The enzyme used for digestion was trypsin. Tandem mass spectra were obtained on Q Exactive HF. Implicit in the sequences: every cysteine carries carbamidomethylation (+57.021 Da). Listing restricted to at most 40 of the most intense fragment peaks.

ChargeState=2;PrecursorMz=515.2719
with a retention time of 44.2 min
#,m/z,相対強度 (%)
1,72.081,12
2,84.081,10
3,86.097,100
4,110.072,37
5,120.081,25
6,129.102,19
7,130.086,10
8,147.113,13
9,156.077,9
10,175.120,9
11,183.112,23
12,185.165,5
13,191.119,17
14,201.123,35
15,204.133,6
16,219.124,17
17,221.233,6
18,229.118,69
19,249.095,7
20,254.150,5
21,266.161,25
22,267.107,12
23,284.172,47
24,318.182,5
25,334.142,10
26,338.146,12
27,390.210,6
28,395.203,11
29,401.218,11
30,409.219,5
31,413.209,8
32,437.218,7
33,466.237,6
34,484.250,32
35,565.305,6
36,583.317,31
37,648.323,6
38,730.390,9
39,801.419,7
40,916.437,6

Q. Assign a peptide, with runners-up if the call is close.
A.
1. LDAFVAEHK (prob. 99%)

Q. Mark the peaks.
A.
* 86.097 = immonium L/I
* 229.118 = b_2
* 284.172 = y_2
* 110.072 = immonium H
* 201.123 = a_2
* 484.250 = y_4
* 583.317 = y_5
* 120.081 = immonium F
* 266.161 = y_2-H2O
* 129.102 = y_1-H2O
* 147.113 = y_1
* 72.081 = immonium V
* 267.107 = internal EH
* 338.146 = internal AEH
* 401.218 = y_7^2
* 395.203 = y_3-H2O
* 130.086 = y_1-NH3
* 334.142 = internal DAF
* 84.081 = immonium K-NH3
* 730.390 = y_6
* 413.209 = y_3
* 801.419 = y_7
* 916.437 = y_8
* 565.305 = y_5-H2O
* 466.237 = y_4-H2O
* 318.182 = internal AFV

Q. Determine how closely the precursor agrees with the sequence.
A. Compared with the calculated m/z (515.2718), the error amounts to +0.1 ppm.

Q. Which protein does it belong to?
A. Dipeptidase PepV (pepV, A0A0H2ZMN4, Streptococcus pneumoniae), residues 239 to 247.

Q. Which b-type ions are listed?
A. b2.